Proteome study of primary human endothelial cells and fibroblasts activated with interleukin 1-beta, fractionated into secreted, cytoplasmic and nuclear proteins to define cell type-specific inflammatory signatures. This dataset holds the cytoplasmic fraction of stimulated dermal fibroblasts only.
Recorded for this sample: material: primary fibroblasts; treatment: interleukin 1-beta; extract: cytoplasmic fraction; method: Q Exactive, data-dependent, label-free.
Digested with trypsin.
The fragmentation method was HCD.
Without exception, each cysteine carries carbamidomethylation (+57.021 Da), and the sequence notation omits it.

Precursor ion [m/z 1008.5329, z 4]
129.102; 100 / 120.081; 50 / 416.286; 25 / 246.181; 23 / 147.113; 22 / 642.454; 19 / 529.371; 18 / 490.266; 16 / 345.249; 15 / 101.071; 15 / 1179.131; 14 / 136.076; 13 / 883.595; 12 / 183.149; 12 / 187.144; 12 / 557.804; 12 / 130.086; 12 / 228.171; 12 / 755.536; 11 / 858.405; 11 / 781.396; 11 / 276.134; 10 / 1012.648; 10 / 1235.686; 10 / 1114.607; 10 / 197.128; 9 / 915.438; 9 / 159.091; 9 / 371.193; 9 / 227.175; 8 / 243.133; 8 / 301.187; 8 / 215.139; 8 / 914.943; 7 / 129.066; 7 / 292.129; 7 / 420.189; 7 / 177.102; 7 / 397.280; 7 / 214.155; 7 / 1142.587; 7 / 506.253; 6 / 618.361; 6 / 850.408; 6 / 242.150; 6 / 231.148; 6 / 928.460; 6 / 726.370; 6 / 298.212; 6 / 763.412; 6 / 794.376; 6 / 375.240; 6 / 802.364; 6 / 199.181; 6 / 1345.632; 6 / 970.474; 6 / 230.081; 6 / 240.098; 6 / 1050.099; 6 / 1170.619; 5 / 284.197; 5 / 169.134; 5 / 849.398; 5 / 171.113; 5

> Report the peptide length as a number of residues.
Number of residues: 35.

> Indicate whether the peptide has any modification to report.
Yes, this peptide has oxidation on M7.

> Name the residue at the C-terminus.
Lysine, written K.

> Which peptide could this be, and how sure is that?
#1 KVFDKYM[+15.9949]TISGFQIEETIDRETSGNLEQLLLAVVK (prob. 99%)

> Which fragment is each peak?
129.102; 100 [y(1)-H2O] / 120.081; 50 [immonium F] / 416.286; 25 [y(4)] / 246.181; 23 [y(2)] / 147.113; 22 [y(1)] / 642.454; 19 [y(6)] / 529.371; 18 [y(5)] / 490.266; 16 [b(4)] / 345.249; 15 [y(3)] / 101.071; 15 [immonium Q] / 1179.131; 14 [y(21)++] / 136.076; 13 [immonium Y] / 883.595; 12 [y(8)] / 183.149; 12 [?] / 187.144; 12 [internal TI-CO] / 557.804; 12 [?] / 130.086; 12 [y(1)-NH3] / 228.171; 12 [b(2)] / 755.536; 11 [y(7)] / 858.405; 11 [?] / 781.396; 11 [b(13)++] / 276.134; 10 [internal FQ] / 1012.648; 10 [y(9)] / 1235.686; 10 [y(22)++] / 1114.607; 10 [y(20)++] / 197.128; 9 [internal TI-H2O] / 915.438; 9 [?] / 159.091; 9 [?] / 371.193; 9 [internal QIE] / 227.175; 8 [internal LL] / 243.133; 8 [internal IE] / 301.187; 8 [?] / 215.139; 8 [internal TI] / 914.943; 7 [?] / 129.066; 7 [?] / 292.129; 7 [internal SGF] / 420.189; 7 [internal SGFQ] / 177.102; 7 [?] / 397.280; 7 [internal LLAV] / 214.155; 7 [internal QI-CO] / 1142.587; 7 [b(9)] / 506.253; 6 [b(8)-H2O++] / 618.361; 6 [b(5)] / 850.408; 6 [?] / 242.150; 6 [internal QI] / 231.148; 6 [?] / 928.460; 6 [b(7)] / 726.370; 6 [?] / 298.212; 6 [internal LLA] / 763.412; 6 [b(6)-H2O] / 794.376; 6 [?] / 375.240; 6 [b(3)] / 802.364; 6 [?] / 199.181; 6 [internal LL-CO] / 1345.632; 6 [?] / 970.474; 6 [?] / 230.081; 6 [?] / 240.098; 6 [?] / 1050.099; 6 [y(19)++] / 1170.619; 5 [y(21)-NH3++] / 284.197; 5 [internal LAV] / 169.134; 5 [?] / 849.398; 5 [?] / 171.113; 5 [internal AV]

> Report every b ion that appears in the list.
b2, b3, b4, b5, b7, b9 and b13.

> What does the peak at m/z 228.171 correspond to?
That peak, m/z 228.171, is b(2): the first 2 residues (KV), charge 1+.

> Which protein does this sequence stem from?
Annexin A5 (ANXA5, P08758), residues 208 to 242.